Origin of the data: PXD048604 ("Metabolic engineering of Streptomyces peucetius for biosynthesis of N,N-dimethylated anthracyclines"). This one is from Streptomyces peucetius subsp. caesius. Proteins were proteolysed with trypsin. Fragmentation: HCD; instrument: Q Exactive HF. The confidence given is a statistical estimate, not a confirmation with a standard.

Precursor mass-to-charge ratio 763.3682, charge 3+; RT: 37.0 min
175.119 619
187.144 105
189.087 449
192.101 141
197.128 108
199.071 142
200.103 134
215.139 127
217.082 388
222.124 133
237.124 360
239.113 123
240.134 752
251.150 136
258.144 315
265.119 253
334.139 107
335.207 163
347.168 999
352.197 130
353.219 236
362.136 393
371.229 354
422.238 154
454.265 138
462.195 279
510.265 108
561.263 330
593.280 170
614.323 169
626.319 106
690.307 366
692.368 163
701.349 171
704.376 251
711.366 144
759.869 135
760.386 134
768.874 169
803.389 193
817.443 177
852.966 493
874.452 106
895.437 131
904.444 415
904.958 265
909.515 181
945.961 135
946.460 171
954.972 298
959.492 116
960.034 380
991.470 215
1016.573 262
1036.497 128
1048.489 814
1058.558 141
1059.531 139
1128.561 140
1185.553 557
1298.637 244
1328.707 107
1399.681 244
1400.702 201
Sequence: DTYTGTLHTLHGSTIEVDGDR
Match confidence: high, 99%
Mods: none | Calculated mass: 2287.0717 Da | Precursor error: +4.8 ppm | Share of listed intensity explained: 59% | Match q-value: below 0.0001 | Measured neutral mass: 2287.083 Da | Order not fixed by the main ion series: D1-T2, T4-L7, G19-D20
Fragment assignments: 175.119: y1+; 187.144: TL-CO internal; 189.087: a2+; 197.128: TL-H2O internal; 199.071: b2-H2O+; 215.139: TL internal; 217.082: b2+; 237.124: TY-CO internal; 239.113: HT internal; 251.150: LH internal; 265.119: TY internal; 347.168: y3+; 352.197: TLH internal; 362.136: b3-H2O+; 462.195: y4+; 561.263: y5+; 593.280: y11++; 690.307: y6+; 759.869: y14-H2O++; 768.874: y14++; 803.389: y7+; 895.437: y17-H2O++; 904.444: y8+; 945.961: y18-H2O++; 946.460: y18-NH3++; 954.972: y18++; 991.470: y9+; 1036.497: y19++; 1048.489: y10+; 1185.553: y11+; 1298.637: y12+; 1399.681: y13+